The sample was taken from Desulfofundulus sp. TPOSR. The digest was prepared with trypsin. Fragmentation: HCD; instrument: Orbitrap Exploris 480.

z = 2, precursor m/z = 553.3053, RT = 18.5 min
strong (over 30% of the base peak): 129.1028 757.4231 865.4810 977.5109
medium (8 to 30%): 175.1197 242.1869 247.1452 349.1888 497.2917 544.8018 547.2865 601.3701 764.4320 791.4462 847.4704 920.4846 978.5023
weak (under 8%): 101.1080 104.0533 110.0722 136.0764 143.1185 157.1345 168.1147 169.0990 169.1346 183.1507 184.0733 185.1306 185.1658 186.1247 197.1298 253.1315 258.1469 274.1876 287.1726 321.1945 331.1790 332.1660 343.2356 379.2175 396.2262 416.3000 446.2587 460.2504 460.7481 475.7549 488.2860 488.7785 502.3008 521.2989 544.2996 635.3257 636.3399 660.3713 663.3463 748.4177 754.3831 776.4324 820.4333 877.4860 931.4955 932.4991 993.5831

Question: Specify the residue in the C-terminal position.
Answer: Arginine, symbol R.

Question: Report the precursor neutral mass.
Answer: By the relation M = (m/z − 1.00728) × 2, M is 1104.596 Da.

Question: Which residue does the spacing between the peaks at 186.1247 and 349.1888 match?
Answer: Observed difference: 163.0641. Matching residue: tyrosine (Y). Residue mass: 163.0633.

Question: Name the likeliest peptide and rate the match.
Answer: KGYPISGLDR, confident

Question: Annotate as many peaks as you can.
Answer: a1+ (101.1080) | immonium Y (136.0764) | b2-H2O+ (168.1147) | b2-NH3+ (169.0990) | y1+ (175.1197) | b2+ (186.1247) | internal-ISG (258.1469) | a3+ (321.1945) | b3-H2O+ (331.1790) | b3-NH3+ (332.1660) | b3+ (349.1888) | y7++ (379.2175) | y4+ (460.2504) | y8++ (460.7481) | p-H2O++ (544.2996) | y5+ (547.2865) | y6+ (660.3713) | y7+ (757.4231) | y8+ (920.4846) | b9+ (931.4955) | b9+ M+1 (932.4991) | y9+ (977.5109)
Likely interfering peptide: IKTYVVEVR [z=2] - b2+ (242.1869) | y2+ (274.1876) | b3+ (343.2356) | y4+ (502.3008) | y5+ (601.3701) | y6+ (764.4320) | y7+ (865.4810) | y8+ (993.5831)